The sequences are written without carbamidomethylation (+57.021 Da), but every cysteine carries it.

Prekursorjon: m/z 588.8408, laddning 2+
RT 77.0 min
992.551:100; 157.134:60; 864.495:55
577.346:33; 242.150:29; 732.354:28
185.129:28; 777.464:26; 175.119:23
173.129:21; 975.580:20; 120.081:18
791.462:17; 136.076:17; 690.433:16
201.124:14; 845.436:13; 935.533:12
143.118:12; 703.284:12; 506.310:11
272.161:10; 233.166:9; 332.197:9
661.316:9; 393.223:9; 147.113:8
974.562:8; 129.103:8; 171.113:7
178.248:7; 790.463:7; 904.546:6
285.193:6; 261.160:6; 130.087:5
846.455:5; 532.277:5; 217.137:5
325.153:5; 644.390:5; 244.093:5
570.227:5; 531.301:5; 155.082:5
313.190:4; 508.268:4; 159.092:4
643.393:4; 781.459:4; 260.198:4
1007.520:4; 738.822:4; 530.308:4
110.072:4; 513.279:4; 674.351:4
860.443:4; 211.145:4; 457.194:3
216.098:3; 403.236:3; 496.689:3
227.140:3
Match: ALGASSIALFAR
Match confidence: secure, 99%
Mods: none; Theoretical neutral mass: 1175.6663 Da; Error: +0.7 ppm; Explained intensity: 66%; Bond coverage: 9 of 11; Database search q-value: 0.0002; Protein: Putative K(+)-stimulated pyrophosphate-energized sodium pump 1 (hppA1, Q2RIS7); Protein positions: 163-174; Peptide ends: one end was not made by the enzyme
Ions assigned:
- 120.081: Imm-F
- 143.118: internal LG-CO
- 157.134: a2
- 171.113: internal LG
- 173.129: internal SI-CO
- 175.119: y1
- 185.129: b2
- 201.124: internal SI
- 216.098: internal GAS
- 233.166: internal LF-CO
- 242.150: b3
- 261.160: internal LF
- 272.161: internal SIA
- 285.193: a4
- 313.190: b4
- 332.197: internal ALF
- 393.223: y3
- 403.236: internal ALFA
- 506.310: y4
- 577.346: y5
- 690.433: y6
- 777.464: y7
- 864.495: y8
- 935.533: y9
- 992.551: y10

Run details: Species of origin: Moorella thermoacetica ATCC 39073. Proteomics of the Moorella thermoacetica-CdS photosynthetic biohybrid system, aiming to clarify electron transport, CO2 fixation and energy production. The sample: strain: ATCC 39073. Protein digestion was performed with trypsin. The instrument in this experiment was Orbitrap Fusion Lumos; ions were fragmented by HCD.